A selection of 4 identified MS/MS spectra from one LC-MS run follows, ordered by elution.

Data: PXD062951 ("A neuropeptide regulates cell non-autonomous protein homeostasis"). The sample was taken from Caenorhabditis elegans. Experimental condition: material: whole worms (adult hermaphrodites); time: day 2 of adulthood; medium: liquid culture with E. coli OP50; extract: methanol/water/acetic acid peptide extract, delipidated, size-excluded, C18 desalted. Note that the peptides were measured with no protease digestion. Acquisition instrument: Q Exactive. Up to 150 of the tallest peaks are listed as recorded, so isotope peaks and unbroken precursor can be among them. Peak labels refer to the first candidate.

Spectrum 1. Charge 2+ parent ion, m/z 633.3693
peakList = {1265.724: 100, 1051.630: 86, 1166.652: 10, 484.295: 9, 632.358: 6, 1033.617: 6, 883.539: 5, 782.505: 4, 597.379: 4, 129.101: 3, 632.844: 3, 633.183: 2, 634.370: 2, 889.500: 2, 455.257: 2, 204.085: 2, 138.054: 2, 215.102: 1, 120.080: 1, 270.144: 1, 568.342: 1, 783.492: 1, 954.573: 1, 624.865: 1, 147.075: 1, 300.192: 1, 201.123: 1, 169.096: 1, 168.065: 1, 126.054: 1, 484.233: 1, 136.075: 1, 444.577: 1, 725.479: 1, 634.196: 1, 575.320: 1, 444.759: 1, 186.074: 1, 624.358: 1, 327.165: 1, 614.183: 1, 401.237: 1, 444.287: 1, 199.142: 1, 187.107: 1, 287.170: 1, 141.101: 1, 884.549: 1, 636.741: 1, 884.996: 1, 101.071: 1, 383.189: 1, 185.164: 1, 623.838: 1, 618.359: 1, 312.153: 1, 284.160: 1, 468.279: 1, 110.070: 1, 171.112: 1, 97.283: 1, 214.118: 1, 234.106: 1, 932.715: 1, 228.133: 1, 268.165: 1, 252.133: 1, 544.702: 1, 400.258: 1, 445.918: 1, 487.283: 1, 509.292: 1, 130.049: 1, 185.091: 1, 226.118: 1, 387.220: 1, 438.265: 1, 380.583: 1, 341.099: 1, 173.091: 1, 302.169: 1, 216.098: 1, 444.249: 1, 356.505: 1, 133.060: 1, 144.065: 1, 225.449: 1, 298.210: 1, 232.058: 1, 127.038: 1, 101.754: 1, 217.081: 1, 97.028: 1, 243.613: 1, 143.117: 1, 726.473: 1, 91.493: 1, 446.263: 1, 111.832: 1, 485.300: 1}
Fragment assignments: 484.295 [y(5)]; 597.379 [y(6)]; 725.479 [y(7)]; 883.539 [y(9)]; 954.573 [y(10)]; 1051.630 [y(11)]; 1166.652 [y(12)]; 215.102 [b(2)]; 312.153 [b(3)]; 383.189 [b(4)]; 484.233 [b(5)]; 575.320 [b(12)^2+]; 1033.617 [y(11)-H2O]; 187.107 [a(2)]; 284.160 [a(3)]; 624.358 [precursor-H2O^2+]; 1265.724 [precursor]; 141.101 [int(PA-CO)]; 169.096 [int(PA)]; 173.091 [int(AT)]; 252.133 [int(PAT-H2O)]; 268.165 [int(LPG)]; 270.144 [int(PAT)]; 287.170 [int(TGK)]; 327.165 [int(PATG)]; 455.257 [int(PATGK)]; 568.342 [int(PATGKL)]; 485.300 [y(5) isotope]; 884.549 [y(9) isotope]
Rank 1: VDPATGKLPGGRV-(-0.98), 99%
Theoretical neutral mass: 1264.7252 Da; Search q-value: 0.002

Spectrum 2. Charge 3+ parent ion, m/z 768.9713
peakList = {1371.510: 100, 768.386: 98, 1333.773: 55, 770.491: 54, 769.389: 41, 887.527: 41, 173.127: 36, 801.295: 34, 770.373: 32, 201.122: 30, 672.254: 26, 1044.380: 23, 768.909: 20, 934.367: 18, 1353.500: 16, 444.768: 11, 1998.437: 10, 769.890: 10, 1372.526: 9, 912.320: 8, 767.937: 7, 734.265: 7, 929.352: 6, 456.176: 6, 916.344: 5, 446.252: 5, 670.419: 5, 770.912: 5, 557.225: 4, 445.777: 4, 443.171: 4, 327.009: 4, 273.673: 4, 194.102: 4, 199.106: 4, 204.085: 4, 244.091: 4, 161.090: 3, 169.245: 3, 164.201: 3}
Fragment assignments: 456.176 [y(4)]; 557.225 [y(5)]; 672.254 [y(6)]; 801.295 [y(7)]; 929.352 [y(8)]; 1044.380 [y(9)]; 1371.510 [y(12)]; 201.122 [b(2)]; 934.367 [b(9)]; 912.320 [y(8)-NH3]; 1353.500 [y(12)-H2O]; 173.127 [a(2)]; 199.106 [int(PT)]; 244.091 [int(DQ)]; 443.171 [int(PTED)]
Rank 1: TVLDGDM(+15.99)GEPTEDQEDTNDHA, 90%
Theoretical neutral mass: 2303.8972 Da; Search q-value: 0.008

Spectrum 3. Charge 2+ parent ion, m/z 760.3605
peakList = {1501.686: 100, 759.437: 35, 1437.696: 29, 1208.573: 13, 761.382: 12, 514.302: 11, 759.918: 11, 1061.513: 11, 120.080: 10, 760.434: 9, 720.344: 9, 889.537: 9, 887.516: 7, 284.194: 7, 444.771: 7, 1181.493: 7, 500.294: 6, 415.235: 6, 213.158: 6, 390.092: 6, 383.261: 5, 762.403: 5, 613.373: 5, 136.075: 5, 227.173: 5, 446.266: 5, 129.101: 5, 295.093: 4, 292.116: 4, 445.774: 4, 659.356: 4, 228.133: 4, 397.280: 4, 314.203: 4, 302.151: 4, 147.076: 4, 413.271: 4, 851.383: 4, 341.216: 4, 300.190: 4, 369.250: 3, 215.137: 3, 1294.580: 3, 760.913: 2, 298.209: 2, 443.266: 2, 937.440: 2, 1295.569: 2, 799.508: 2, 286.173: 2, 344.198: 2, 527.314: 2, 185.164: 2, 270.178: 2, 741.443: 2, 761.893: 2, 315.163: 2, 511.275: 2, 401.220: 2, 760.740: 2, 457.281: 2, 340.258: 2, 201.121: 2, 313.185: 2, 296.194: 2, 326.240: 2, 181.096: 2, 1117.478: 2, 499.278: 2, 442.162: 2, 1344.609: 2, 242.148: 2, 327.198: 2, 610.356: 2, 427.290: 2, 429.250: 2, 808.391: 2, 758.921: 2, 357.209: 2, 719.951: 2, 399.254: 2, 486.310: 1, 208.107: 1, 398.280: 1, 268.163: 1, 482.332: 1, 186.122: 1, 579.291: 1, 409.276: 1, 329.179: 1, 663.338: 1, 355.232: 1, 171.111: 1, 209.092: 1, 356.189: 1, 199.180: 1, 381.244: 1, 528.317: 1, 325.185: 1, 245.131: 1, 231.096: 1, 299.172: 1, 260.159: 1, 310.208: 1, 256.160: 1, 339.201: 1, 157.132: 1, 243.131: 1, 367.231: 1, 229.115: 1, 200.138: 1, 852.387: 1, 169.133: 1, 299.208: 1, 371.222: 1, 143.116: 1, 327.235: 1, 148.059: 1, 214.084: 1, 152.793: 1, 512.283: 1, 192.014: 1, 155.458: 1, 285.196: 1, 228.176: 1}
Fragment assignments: 148.059 [y(1)]; 295.093 [y(2)]; 442.162 [y(3)]; 808.391 [y(6)]; 937.440 [y(7)]; 1181.493 [y(9)]; 1294.580 [y(10)]; 339.201 [b(3)]; 231.096 [y(2)-CH4SO]; 208.107 [b(2)-H2O]; 209.092 [b(2)-NH3]; 851.383 [b(7)-NH3]; 1061.513 [b(9)-NH3]; 1208.573 [b(10)-NH3]; 120.080 [immonium F]; 852.387 [b(7)-NH3 isotope]
Rank 1: QPIDEERPIFM(+15.99)E, 90%
Theoretical neutral mass: 1518.7024 Da; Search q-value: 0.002

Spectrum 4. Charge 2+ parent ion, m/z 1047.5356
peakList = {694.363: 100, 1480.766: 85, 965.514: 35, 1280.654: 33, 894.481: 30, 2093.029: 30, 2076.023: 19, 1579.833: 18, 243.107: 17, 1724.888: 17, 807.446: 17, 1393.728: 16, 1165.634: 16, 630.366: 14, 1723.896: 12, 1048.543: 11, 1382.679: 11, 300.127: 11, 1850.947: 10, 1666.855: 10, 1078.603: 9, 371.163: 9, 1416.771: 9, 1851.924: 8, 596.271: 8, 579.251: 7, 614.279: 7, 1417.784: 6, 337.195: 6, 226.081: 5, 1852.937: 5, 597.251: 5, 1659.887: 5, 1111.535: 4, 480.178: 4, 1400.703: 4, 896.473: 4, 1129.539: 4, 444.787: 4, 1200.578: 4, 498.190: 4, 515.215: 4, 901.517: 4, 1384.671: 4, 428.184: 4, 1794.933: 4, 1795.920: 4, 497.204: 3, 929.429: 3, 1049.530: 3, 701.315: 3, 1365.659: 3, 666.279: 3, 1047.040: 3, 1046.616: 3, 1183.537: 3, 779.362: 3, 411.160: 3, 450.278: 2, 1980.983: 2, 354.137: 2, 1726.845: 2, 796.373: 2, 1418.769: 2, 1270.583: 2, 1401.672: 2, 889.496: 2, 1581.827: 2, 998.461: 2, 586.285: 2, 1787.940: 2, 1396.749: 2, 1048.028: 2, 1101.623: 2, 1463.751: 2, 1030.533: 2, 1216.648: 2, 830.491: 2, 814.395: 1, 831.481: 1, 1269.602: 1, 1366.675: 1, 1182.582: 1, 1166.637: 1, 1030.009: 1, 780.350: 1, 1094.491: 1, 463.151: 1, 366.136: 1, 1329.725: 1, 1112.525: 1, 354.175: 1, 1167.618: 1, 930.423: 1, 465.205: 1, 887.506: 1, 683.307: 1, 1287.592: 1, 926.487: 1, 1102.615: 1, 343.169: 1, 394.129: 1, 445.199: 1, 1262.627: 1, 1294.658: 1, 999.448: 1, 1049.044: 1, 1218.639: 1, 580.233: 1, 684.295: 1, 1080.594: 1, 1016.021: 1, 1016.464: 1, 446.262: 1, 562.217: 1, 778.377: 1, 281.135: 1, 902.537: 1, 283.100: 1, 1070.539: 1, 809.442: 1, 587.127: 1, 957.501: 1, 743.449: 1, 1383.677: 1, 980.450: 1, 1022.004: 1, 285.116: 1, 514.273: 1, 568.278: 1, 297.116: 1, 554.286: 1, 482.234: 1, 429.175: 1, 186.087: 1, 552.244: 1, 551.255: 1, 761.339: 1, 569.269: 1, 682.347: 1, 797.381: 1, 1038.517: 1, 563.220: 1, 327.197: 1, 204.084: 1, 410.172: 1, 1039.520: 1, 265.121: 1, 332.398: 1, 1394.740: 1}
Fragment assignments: 337.195 [y(2)]; 450.278 [y(3)]; 694.363 [y(5)]; 807.446 [y(6)]; 894.481 [y(7)]; 965.514 [y(8)]; 1078.603 [y(9)]; 1165.634 [y(10)]; 1280.654 [y(11)]; 1393.728 [y(12)]; 1480.766 [y(13)]; 1579.833 [y(14)]; 1666.855 [y(15)]; 1723.896 [y(16)]; 1794.933 [y(17)]; 1851.924 [y(18)]; 926.487 [y(18)^2+]; 243.107 [b(2)]; 300.127 [b(3)]; 371.163 [b(4)]; 428.184 [b(5)]; 515.215 [b(6)]; 614.279 [b(7)]; 701.315 [b(8)]; 814.395 [b(9)]; 929.429 [b(10)]; 1016.464 [b(11)]; 1129.539 [b(12)]; 1200.578 [b(13)]; 1287.592 [b(14)]; 1400.703 [b(15)]; 630.366 [y(5)-CH4SO]; 743.449 [y(6)-CH4SO]; 901.517 [y(8)-CH4SO]; 1101.623 [y(10)-CH4SO]; 1262.627 [y(11)-H2O]; 1416.771 [y(13)-CH4SO]; 1463.751 [y(13)-NH3]; 1659.887 [y(16)-CH4SO]; 1787.940 [y(18)-CH4SO]; 226.081 [b(2)-NH3]; 283.100 [b(3)-NH3]; 354.137 [b(4)-NH3]; 410.172 [b(5)-H2O]; 411.160 [b(5)-NH3]; 497.204 [b(6)-H2O]; 498.190 [b(6)-NH3]; 596.271 [b(7)-H2O]; 597.251 [b(7)-NH3]; 683.307 [b(8)-H2O]; 684.295 [b(8)-NH3]; 1111.535 [b(12)-H2O]; 1112.525 [b(12)-NH3]; 1182.582 [b(13)-H2O]; 1183.537 [b(13)-NH3]; 1269.602 [b(14)-H2O]; 1270.583 [b(14)-NH3]; 1382.679 [b(15)-H2O]; 343.169 [a(4)]; 586.285 [a(7)]; 1038.517 [precursor-H2O^2+]; 186.087 [int(QG)]; 514.273 [int(PM(+15.99)LR)]; 1166.637 [y(10) isotope]; 1383.677 [b(15)-H2O isotope]; 1394.740 [y(12) isotope]; 1417.784 [y(13)-CH4SO isotope]; 1724.888 [y(16) isotope]; 1852.937 [y(18) isotope]
Rank 1: NQGAGSVSLDSLASLPM(+15.99)LRY-(-0.98), 99%
Theoretical neutral mass: 2093.0575 Da; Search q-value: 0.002